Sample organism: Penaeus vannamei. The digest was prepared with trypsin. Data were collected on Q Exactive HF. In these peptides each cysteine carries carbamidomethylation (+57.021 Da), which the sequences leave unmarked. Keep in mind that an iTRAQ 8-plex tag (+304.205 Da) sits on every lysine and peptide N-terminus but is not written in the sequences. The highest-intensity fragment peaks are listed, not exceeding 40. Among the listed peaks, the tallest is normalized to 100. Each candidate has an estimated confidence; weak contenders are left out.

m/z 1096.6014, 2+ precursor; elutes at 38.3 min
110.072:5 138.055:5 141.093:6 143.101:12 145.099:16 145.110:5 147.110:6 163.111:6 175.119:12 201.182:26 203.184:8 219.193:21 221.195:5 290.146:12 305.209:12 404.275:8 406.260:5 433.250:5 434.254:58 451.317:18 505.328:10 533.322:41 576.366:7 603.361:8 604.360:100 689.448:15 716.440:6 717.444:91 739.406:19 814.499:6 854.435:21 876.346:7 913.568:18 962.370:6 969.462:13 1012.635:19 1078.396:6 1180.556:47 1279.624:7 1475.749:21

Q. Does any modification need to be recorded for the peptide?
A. Reportable modification: yes; deamidation on N10.

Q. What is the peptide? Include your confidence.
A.
#1 EVALPVVPNN[Deamidated]DCQK, probability 95%

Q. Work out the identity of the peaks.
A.
451.317 → y1
739.406 → y3
854.435 → y4
969.462 → y5
1180.556 → y7
1279.624 → y8
1475.749 → y10
434.254 → b1
533.322 → b2
604.360 → b3
717.444 → b4
814.499 → b5
913.568 → b6
1012.635 → b7
406.260 → a1
505.328 → a2
576.366 → a3
689.448 → a4

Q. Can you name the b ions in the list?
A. b1, b2, b3, b4, b5, b6 and b7.

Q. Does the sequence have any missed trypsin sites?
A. It has none.